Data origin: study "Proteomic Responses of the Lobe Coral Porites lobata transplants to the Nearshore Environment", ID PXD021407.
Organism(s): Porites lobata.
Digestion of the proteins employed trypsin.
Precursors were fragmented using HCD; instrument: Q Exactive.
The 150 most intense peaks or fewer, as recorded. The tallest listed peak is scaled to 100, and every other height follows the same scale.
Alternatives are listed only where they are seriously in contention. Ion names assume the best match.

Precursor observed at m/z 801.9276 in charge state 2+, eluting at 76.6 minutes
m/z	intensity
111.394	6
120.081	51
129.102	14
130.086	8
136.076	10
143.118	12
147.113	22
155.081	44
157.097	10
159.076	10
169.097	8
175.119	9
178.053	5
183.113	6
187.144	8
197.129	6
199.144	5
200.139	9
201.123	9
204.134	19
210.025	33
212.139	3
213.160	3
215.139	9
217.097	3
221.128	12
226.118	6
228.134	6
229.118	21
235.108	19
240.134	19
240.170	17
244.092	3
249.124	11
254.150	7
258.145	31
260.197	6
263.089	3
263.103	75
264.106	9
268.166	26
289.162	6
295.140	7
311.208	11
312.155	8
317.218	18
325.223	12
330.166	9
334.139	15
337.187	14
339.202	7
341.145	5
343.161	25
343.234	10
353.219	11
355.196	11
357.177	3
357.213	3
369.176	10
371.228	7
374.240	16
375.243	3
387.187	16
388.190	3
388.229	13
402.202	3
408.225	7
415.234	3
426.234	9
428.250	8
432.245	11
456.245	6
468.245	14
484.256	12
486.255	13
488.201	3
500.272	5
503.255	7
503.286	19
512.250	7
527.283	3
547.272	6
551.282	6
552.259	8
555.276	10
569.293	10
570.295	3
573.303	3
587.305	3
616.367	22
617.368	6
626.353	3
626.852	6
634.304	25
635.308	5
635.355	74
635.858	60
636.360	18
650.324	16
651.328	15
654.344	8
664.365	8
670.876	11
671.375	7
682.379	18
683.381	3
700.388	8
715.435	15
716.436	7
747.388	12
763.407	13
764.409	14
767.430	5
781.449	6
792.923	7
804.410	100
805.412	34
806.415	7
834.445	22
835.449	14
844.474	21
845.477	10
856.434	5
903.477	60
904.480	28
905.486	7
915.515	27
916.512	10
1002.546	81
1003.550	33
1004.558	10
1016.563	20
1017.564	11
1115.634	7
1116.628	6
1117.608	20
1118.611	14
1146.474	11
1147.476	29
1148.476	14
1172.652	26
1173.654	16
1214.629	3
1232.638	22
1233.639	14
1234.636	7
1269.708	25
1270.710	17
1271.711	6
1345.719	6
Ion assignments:
147.113 y1
204.134 y2
317.218 y3
432.245 y4
547.272 y5
634.304 y6
747.388 y7
804.410 y8
903.477 y9
1016.563 y10
1117.608 y11
1232.638 y12
1345.719 y13
157.097 b2
258.145 b3
371.228 b4
486.255 b5
587.305 b6
700.388 b7
130.086 y1-NH3
500.272 y10-NH3++
1214.629 y12-H2O
664.365 y13-H2O++
240.134 b3-H2O
353.219 b4-H2O
468.245 b5-H2O
569.293 b6-H2O
682.379 b7-H2O
781.449 b8-H2O
129.102 a2
343.234 a4
792.923 precursor-H2O++
312.155 int(TLD-H2O)
330.166 int(TLD)
357.213 int(VGLS)
387.187 int(GTLD)
388.190 int(GTLD) isotope
570.295 b6-H2O isotope
635.308 y6 isotope
683.381 b7-H2O isotope
805.412 y8 isotope
806.415 y8 2nd isotope
904.480 y9 isotope
905.486 y9 2nd isotope
1017.564 y10 isotope
1118.611 y11 isotope
1233.639 y12 isotope
1234.636 y12 2nd isotope
ID: VGTLDTLVGLSDDLGK
Est. probability: 0.90
Competing matches: none
Chemical formula: C69H119N17O26; Matched intensity: 33%; Protein's organism: Porites lobata